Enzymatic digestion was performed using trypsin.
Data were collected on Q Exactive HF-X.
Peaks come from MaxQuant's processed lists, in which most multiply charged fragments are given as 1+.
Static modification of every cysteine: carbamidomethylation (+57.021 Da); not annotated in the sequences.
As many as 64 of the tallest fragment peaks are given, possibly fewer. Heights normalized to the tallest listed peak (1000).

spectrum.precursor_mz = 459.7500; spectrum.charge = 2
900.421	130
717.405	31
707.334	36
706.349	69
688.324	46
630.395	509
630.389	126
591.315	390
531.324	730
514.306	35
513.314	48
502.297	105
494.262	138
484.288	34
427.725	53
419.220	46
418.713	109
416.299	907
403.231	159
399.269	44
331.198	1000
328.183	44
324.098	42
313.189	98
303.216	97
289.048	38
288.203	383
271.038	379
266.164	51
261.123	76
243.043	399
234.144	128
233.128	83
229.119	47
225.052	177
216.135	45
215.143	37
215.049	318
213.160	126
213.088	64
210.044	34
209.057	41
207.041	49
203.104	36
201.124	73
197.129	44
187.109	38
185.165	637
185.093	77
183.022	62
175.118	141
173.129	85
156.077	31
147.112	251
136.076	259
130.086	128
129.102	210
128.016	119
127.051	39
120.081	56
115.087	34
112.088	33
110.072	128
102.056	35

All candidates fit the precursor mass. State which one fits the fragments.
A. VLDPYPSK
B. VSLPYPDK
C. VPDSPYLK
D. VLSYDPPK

A - VLDPYPSK.

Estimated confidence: very high, 99%
Assigned peaks: {"y3+": 331.198, "a2+": 185.165, "y5+": 591.315, "immonium Y": 136.076, "y1+": 147.112, "y1-H2O+": 129.102, "y4+": 494.262, "y2+": 234.144, "y1-NH3+": 130.086, "b2+": 213.160, "y3-H2O+": 313.189, "y6+": 706.349, "y6-H2O+": 688.324, "y2-H2O+": 216.135, "b3+": 328.183}